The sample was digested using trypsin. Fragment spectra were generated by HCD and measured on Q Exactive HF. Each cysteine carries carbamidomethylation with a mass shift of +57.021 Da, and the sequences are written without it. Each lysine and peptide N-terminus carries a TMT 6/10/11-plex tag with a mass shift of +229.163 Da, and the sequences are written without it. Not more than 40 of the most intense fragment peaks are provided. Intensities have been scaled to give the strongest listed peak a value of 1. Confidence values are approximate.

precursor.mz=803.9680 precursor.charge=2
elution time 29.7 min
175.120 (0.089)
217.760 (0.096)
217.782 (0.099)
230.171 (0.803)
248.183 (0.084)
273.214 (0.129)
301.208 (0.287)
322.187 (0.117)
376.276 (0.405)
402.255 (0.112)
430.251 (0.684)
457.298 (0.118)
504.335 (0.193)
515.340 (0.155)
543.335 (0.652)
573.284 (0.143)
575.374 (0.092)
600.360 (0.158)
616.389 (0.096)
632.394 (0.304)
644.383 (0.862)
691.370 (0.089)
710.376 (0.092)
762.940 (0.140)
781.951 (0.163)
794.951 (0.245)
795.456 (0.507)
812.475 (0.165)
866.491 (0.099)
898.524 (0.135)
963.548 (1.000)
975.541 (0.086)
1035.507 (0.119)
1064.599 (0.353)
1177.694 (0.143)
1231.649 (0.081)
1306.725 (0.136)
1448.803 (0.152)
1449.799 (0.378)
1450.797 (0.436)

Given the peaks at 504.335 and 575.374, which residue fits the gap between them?
A gap of 71.039 fits alanine (A), residue mass 71.037.

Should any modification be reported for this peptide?
No modifications to list.

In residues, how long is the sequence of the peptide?
The peptide is 11 residues long.

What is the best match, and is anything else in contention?
- AEITPAYGAQK - 99%

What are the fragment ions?
376.276,y(1)
504.335,y(2)
575.374,y(3)
632.394,y(4)
795.456,y(5)
866.491,y(6)
963.548,y(7)
1064.599,y(8)
1306.725,y(10)
301.208,b(1)
430.251,b(2)
543.335,b(3)
644.383,b(4)
812.475,b(6)
975.541,b(7)
1231.649,b(10)
273.214,a(1)
402.255,a(2)
515.340,a(3)
616.389,a(4)
230.171,intact tag

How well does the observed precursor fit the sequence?
Against the calculated m/z of 803.9639, the error is +5.1 ppm.